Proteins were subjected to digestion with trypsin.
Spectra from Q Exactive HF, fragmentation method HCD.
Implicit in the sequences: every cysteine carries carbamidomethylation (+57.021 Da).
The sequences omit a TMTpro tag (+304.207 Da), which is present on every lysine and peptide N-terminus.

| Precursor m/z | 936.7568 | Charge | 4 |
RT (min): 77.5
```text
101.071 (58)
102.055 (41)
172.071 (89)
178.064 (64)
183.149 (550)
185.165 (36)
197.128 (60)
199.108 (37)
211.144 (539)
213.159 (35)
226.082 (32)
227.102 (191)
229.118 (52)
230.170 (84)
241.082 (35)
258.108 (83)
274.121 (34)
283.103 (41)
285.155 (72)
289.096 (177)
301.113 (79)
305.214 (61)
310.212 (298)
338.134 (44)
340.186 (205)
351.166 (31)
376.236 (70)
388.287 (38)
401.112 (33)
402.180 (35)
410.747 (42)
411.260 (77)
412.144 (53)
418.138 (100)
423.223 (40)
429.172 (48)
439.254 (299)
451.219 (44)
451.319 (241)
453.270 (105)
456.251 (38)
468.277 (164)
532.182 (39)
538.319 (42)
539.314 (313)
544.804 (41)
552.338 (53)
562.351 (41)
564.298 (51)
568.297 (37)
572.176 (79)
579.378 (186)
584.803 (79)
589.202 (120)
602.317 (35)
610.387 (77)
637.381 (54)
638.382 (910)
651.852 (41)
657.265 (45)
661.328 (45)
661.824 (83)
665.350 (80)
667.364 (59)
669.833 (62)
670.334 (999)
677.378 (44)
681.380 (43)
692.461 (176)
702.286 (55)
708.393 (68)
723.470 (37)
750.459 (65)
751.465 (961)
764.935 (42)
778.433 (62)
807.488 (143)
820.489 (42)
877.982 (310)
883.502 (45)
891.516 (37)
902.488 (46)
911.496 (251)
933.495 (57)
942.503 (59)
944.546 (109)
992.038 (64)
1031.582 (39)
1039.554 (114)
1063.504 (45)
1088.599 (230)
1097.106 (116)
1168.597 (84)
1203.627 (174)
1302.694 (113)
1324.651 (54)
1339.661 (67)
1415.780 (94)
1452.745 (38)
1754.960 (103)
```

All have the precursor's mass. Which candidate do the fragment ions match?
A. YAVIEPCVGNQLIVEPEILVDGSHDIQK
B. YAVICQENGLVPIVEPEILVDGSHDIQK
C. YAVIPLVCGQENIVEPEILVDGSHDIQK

Candidate B.

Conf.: 99%
Peaks accounted for: {"b4": 751.47, "b3": 638.38, "int PI-CO": 183.15, "int PI": 211.14, "b2": 539.31, "y13++": 877.98, "int PIVE": 439.25, "int LVP": 310.21, "b5": 911.50, "y1": 451.32, "y7": 1088.60, "int PEI": 340.19, "int EP": 227.10, "y2": 579.38, "int CQ": 289.10, "y3": 692.46, "y8": 1203.63, "b1": 468.28, "y4": 807.49, "y17++": 1097.11, "b6": 1039.55, "y9": 1302.69, "y5": 944.55, "int PEIL": 453.27, "y13": 1754.96, "int CQE": 418.14, "y10": 1415.78, "int NG": 172.07, "b7": 1168.60, "int QE": 258.11, "int PIVEPE": 665.35, "int ENG": 301.11, "a3": 610.39, "int NGL": 285.16, "y10++": 708.39, "b9": 1339.66, "y15++": 992.04, "cleaved tag": 305.21, "int VP": 197.13, "int PEILVD": 667.36, "y14++": 942.50, "imm. Q": 101.07, "y14-H2O++": 933.50, "int PEILV": 552.34, "int VE": 229.12, "int QENG": 429.17, "y22+++": 902.49, "a5": 883.50, "y11++": 764.94, "y7++": 544.80, "int ENG-H2O": 283.10, "y2-NH3": 562.35, "imm. E": 102.06, "y9++": 651.85, "int CQEN": 532.18, "y6": 1031.58, "b10": 1452.75, "a4": 723.47, "int EP-CO": 199.11, "int VI-CO": 185.17, "y8++": 602.32, "int ICQ": 402.18, "int VI": 213.16, "int IC": 274.12}